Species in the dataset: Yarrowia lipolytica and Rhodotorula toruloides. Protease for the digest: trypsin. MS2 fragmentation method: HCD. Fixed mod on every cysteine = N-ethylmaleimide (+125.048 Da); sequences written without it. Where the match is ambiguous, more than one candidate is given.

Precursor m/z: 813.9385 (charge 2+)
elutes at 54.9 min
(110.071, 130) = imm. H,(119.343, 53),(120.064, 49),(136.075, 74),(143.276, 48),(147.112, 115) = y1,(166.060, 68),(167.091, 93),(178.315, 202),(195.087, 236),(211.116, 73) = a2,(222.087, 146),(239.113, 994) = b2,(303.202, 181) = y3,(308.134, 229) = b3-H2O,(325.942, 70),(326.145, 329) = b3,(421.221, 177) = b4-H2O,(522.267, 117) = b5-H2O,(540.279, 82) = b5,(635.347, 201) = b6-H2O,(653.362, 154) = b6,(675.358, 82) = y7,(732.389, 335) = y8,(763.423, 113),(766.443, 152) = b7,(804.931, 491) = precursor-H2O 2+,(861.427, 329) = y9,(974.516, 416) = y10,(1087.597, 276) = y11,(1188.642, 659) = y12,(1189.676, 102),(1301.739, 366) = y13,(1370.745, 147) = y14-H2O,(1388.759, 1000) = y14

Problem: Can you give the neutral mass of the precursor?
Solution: Neutral mass = 2 × (m/z − 1.00728) = 1625.862 Da.

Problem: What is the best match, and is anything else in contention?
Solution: THSITLIEGGSLDGVK (99%)

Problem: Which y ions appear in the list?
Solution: y1, y3, y7, y8, y9, y10, y11, y12, y13 and y14.

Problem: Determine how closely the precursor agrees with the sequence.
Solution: From the calculated m/z, 813.9385, an error of 0.0 ppm follows.